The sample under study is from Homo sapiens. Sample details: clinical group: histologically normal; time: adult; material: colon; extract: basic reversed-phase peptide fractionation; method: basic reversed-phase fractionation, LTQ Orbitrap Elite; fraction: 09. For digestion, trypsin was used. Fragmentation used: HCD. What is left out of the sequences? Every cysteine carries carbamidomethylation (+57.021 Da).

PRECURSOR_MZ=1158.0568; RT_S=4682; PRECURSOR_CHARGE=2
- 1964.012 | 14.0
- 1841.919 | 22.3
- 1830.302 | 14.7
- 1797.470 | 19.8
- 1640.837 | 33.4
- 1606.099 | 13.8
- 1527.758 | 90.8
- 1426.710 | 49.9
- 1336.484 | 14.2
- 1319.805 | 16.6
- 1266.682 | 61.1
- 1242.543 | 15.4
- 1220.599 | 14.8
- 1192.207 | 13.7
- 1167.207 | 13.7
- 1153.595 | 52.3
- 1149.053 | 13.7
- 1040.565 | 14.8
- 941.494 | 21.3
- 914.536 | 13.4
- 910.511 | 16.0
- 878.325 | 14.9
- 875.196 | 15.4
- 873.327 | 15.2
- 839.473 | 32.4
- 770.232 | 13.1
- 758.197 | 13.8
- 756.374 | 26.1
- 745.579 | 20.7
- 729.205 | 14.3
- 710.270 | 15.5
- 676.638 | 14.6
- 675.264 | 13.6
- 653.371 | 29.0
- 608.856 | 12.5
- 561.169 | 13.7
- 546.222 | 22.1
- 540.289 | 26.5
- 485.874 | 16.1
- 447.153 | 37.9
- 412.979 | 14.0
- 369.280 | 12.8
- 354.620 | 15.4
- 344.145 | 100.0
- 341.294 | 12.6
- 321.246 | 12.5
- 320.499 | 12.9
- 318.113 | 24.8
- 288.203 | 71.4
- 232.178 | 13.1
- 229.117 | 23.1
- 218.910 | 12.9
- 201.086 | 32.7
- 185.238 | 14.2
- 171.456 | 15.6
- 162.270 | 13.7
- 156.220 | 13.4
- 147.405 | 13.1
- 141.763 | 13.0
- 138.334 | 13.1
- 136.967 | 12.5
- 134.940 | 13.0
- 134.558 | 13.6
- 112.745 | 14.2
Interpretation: VEDMAELTCLNEASVLHN[Deamidated]LR (confidence 99%)
Formula: C96H159N27O35S2
Bonds covered: 13 of 19
Protein: Myosin-11 (MYH11, P35749)
Order taken from the database: V1-E2, M4-A5, N11-E12, S14-V15, H17-N18, L19-R20
Explained peaks: 201.086 internal-AE | 229.117 b2 | 288.203 y2 | 318.113 internal-DMA | 344.145 b3 | 447.153 internal-EDMA | 540.289 y4 | 546.222 b5 | 653.371 y5 | 675.264 b6 | 839.473 y7 | 910.511 y8 | 1149.053 prec-H2O^2 | 1153.595 y10 | 1266.682 y11 | 1426.710 y12 | 1527.758 y13 | 1640.837 y14